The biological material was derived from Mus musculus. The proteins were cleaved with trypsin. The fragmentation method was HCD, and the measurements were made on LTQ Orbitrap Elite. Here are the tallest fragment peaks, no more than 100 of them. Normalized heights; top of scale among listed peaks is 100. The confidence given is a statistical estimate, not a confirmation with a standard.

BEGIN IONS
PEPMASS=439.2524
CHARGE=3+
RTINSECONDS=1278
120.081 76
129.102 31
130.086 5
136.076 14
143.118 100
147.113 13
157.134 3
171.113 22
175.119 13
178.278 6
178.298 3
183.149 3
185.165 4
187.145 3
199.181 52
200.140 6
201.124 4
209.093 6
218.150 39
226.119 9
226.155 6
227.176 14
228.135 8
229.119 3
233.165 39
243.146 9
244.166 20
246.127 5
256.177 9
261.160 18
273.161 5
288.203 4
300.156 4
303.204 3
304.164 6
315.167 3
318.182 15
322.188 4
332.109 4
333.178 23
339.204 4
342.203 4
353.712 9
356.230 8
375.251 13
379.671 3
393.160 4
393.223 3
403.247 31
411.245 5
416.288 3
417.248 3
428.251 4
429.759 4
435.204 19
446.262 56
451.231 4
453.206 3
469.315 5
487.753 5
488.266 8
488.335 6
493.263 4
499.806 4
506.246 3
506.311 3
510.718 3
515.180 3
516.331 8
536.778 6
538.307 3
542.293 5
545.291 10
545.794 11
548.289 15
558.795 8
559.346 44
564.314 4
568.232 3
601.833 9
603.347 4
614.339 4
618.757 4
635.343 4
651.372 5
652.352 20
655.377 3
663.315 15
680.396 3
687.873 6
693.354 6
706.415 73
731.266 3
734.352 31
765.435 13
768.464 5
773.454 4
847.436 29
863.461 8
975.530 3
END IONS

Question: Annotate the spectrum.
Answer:
* 175.119 = y1 +R
* 304.164 = y2 +E
* 435.204 = y3 +M
* 548.289 = y4 +L
* 663.315 = y5 +D
* 734.352 = y6 +A
* 847.436 = y7 +L
* 975.530 = y8 +K
* 488.266 = y8^2
* 545.291 = y9^2 +N
* 601.833 = y10^2 +L
* 227.176 = b2 +LL
* 469.315 = b4 +NK
* 768.464 = b7 +LAD
* 536.778 = y9-NH3^2
* 226.155 = b4-H2O^2
* 199.181 = a2
* 300.156 = int(LAD)
* 356.230 = int(LNK)
* 428.251 = int(KLAD)
* 545.794 = y9^2 iso1

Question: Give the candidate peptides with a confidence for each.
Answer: LLNKLADLMER [0.99]

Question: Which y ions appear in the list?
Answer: y1, y2, y3, y4, y5, y6, y7, y8, y9 and y10.